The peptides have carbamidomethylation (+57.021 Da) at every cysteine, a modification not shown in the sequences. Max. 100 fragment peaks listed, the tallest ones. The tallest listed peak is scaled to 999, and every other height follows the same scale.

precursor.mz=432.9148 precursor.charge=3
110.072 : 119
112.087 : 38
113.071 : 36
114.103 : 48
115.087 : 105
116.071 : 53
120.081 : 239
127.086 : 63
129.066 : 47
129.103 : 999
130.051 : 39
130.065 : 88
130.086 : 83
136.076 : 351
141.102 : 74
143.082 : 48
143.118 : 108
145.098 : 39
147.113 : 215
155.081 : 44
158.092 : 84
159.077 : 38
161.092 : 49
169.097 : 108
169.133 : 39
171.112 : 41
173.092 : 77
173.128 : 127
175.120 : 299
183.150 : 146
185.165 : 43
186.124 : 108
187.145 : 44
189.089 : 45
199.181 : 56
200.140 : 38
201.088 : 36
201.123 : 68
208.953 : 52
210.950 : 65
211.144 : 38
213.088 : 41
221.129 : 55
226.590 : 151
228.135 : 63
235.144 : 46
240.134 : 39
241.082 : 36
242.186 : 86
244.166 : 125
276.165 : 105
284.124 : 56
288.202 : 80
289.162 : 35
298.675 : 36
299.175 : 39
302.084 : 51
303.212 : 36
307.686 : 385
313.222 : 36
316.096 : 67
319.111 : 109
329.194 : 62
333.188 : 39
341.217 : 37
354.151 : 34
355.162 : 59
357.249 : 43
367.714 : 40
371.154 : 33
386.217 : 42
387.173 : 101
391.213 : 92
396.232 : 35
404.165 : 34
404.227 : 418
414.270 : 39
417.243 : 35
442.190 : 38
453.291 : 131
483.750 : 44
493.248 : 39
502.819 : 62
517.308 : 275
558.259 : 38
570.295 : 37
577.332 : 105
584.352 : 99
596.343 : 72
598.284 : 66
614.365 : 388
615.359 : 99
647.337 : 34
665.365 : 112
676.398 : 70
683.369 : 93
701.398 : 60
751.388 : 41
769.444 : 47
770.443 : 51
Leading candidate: LKAPADSPLQTR, 0.99
Modifications: none | Molecular formula: C56H97N17O18 | Precursor mass error: +2.2 ppm | Matched intensity: 30% | Cleavages seen: 8 of 11 | Residues the ladder does not order: L1-K2, P4-D6
Labelled peaks: y3 404.227, y5 614.365, y5++ 307.686, y1 175.120, y4 517.308, b7-H2O 665.365, y2 276.165, b7 683.369, b2 242.186, y1-NH3 158.092, b6 596.343, y6 701.398, internal-APAD 355.162, internal-PAD 284.124, y9-H2O++ 483.750, y3-H2O 386.217, internal-APA 240.134, b7-H2O++ 333.188, y5-NH3++ 299.175, immonium R-NH3 112.087, b3 313.222, b6++ 298.675

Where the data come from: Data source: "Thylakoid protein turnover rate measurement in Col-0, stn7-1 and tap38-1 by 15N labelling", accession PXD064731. The biological source of the sample is Arabidopsis thaliana. The sample: strain: Col-0; genotype: wild type; treatment: 15N metabolic labelling. The protease here was trypsin. Data were collected with HCD fragmentation on Orbitrap Exploris 240.